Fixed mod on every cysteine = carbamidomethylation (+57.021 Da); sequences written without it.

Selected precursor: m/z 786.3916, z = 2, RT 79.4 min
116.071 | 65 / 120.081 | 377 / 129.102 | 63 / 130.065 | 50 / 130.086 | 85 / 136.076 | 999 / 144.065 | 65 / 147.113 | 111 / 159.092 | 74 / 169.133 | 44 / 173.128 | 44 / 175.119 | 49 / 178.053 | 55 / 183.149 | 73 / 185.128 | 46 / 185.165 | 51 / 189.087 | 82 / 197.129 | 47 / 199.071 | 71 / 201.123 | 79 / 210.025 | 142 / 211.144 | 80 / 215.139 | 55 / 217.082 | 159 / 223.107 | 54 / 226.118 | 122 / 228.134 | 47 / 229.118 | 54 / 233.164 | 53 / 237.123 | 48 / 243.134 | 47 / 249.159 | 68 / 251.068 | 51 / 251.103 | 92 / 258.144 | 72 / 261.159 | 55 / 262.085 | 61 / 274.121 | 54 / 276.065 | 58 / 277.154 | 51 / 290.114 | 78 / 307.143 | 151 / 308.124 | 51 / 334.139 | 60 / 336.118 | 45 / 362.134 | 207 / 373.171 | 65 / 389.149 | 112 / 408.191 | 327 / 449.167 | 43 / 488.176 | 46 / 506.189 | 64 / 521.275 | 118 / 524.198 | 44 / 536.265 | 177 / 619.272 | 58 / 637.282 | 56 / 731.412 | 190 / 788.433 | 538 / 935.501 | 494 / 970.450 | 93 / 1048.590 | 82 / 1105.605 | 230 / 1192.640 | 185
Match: DTYSGLFGPLLTCK (prob. 0.99)
Mods: only the fixed ones; Calculated mass: 1570.7701 Da; Error: -0.9 ppm; Cleavages seen: 11 of 13; Order taken from the database: D1-T2, P9-L10
Explained peaks: 147.113 y1, 307.143 y2, 408.191 y3, 521.275 y4, 731.412 y6, 788.433 y7, 935.501 y8, 1048.590 y9, 1105.605 y10, 1192.640 y11, 217.082 b2, 524.198 b5, 637.282 b6, 129.102 y1-H2O, 130.086 y1-NH3, 290.114 y2-NH3, 199.071 b2-H2O, 362.134 b3-H2O, 449.167 b4-H2O, 506.189 b5-H2O, 619.272 b6-H2O, 189.087 a2, 183.149 int(PL-CO), 197.129 int(LT-H2O), 211.144 int(PL), 215.139 int(LT), 223.107 int(YS-CO), 233.164 int(LF-CO), 251.103 int(YS), 258.144 int(SGL), 261.159 int(LF), 262.085 int(TC), 308.124 int(YSG), 120.081 immonium F, 136.076 immonium Y

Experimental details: The sample is from Porites lobata. The peptides result from digestion with trypsin. The instrument was Q Exactive, and the fragmentation method was HCD.